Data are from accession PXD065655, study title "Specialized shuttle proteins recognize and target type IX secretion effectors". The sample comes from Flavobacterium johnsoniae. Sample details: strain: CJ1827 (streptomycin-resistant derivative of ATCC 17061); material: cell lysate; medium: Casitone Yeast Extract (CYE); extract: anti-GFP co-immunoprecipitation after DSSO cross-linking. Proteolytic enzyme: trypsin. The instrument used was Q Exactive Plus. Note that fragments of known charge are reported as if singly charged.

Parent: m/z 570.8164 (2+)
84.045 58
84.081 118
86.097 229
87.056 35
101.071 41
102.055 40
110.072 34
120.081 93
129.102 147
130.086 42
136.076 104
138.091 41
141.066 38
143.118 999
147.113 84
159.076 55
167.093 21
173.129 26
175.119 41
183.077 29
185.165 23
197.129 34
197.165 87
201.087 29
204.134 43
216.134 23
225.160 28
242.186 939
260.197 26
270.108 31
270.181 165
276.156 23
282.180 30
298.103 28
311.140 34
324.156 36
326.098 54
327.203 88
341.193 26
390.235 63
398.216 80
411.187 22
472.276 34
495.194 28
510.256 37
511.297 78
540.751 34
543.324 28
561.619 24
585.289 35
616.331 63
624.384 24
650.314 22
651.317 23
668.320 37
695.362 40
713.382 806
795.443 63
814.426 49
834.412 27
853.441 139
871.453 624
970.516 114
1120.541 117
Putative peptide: [Carbamidomethyl]-LVGTPPESVGK
Probability correct: 85%
Competing matches: none of these (confidence 15%)
Chemical formula: C50H85N13O17; Error: -0.3 ppm; Share of listed intensity explained: 75%
Marked peaks: a1 (143.118) | a2 (242.186) | y7 (713.382) | y9 (871.453) | immonium L/I (86.097) | b2 (270.181) | y1-H2O (129.102) | y9-H2O (853.441) | immonium K-NH3 (84.081) | y10 (970.516) | b3 (327.203) | y1 (147.113) | y4 (390.235) | y6 (616.331) | immonium E-H2O (84.045) | GT internal (159.076) | y8 (814.426) | y2 (204.134) | y1-NH3 (130.086) | immonium E (102.055) | GT-H2O internal (141.066) | PPESV internal (510.256) | PPE internal (324.156) | PPES internal (411.187)